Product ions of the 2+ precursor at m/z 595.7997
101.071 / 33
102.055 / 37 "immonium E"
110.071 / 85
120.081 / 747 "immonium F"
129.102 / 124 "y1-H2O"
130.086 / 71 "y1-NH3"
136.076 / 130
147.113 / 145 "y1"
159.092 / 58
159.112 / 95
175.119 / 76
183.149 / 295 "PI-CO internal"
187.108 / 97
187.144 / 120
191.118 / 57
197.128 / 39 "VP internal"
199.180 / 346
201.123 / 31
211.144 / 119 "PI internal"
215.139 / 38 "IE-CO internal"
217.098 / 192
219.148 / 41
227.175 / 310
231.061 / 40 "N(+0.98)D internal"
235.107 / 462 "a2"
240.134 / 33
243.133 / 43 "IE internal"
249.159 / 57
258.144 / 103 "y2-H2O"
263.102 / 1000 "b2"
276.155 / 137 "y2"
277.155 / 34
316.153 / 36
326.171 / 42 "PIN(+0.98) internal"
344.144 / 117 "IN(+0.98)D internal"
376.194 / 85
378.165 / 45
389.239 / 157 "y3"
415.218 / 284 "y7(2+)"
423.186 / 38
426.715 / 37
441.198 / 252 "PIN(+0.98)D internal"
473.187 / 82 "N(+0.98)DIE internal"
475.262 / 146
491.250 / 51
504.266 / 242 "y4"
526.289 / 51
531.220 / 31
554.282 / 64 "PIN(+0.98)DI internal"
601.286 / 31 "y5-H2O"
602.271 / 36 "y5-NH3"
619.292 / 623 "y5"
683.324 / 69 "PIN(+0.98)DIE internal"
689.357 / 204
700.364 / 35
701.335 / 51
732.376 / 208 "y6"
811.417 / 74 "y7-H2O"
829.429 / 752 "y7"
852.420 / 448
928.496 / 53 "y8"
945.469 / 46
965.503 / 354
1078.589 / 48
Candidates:
1. FDVPIN(+0.98)DIEK [0.99]
Mods: deamidation on N6; Calculated mass: 1189.5867 Da; Error: -1.5 ppm; Bonds covered: 8 of 9; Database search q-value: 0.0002; From protein: Small ribosomal subunit protein uS8A (RpS15Aa, P48149); Precursor neutral mass: 1189.585 Da; Order not shown by the fragments: F1-D2

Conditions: Source organism: Drosophila melanogaster. Peptides were produced with trypsin as the protease. For these measurements the instrument was Q Exactive and fragmentation was done by HCD.